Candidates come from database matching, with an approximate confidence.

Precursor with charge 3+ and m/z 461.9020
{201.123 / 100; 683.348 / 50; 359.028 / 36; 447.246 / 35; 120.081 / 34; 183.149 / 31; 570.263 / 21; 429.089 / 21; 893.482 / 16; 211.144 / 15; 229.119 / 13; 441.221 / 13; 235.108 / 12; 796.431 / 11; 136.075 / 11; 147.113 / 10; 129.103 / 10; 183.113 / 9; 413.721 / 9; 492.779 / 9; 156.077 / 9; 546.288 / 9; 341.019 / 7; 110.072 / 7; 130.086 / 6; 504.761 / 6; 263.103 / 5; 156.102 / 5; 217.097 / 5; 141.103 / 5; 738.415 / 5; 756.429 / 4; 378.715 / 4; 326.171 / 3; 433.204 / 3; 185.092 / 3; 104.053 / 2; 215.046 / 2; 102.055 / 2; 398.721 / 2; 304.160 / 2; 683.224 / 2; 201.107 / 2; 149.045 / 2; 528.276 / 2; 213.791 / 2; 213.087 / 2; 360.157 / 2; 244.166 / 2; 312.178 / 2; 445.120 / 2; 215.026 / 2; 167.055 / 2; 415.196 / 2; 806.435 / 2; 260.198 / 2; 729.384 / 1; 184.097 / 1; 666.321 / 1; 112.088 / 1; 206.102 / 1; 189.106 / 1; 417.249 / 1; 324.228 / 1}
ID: DLFDPIIEERH [99%]
Formula: C62H94N16O20
Backbone bonds with an ion: 9 of 10
Species: Mus musculus
Order taken from the database: D1-L2
Marked peaks:
{201.123 / 100 "a2"; 683.348 / 50 "y5"; 359.028 / 36 "?"; 447.246 / 35 "y7 2+"; 120.081 / 34 "Imm-F"; 183.149 / 31 "internal PI-CO"; 570.263 / 21 "y4"; 429.089 / 21 "?"; 893.482 / 16 "y7"; 211.144 / 15 "internal PI"; 229.119 / 13 "b2"; 441.221 / 13 "y3"; 235.108 / 12 "internal FD-CO"; 796.431 / 11 "y6"; 136.075 / 11 "?"; 147.113 / 10 "?"; 129.103 / 10 "?"; 183.113 / 9 "?"; 413.721 / 9 "?"; 492.779 / 9 "?"; 156.077 / 9 "y1"; 546.288 / 9 "?"; 341.019 / 7 "?"; 110.072 / 7 "Imm-H"; 130.086 / 6 "?"; 504.761 / 6 "y8 2+"; 263.103 / 5 "internal FD"; 156.102 / 5 "?"; 217.097 / 5 "?"; 141.103 / 5 "?"; 738.415 / 5 "internal PIIEER"; 756.429 / 4 "?"; 378.715 / 4 "?"; 326.171 / 3 "internal DPI"; 433.204 / 3 "?"; 185.092 / 3 "internal DP-CO"; 104.053 / 2 "?"; 215.046 / 2 "?"; 102.055 / 2 "Imm-E"; 398.721 / 2 "y6 2+"; 304.160 / 2 "?"; 683.224 / 2 "?"; 201.107 / 2 "?"; 149.045 / 2 "?"; 528.276 / 2 "internal IEER"; 213.791 / 2 "?"; 213.087 / 2 "internal DP"; 360.157 / 2 "internal FDP"; 244.166 / 2 "?"; 312.178 / 2 "y2"; 445.120 / 2 "?"; 215.026 / 2 "?"; 167.055 / 2 "?"; 415.196 / 2 "internal EER"; 806.435 / 2 "?"; 260.198 / 2 "?"; 729.384 / 1 "?"; 184.097 / 1 "?"; 666.321 / 1 "y5-NH3"; 112.088 / 1 "Imm-R-NH3"; 206.102 / 1 "?"; 189.106 / 1 "?"; 417.249 / 1 "?"; 324.228 / 1 "internal PII"}

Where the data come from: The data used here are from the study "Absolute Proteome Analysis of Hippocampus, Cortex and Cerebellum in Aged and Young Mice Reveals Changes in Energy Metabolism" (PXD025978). Species sampled: Mus musculus. Sample details: strain: C57BL/10J; extract: SDS lysate, MED FASP LysC and trypsin digest. Digestion enzyme: trypsin. MS2 spectra: HCD, acquired on Q Exactive HF.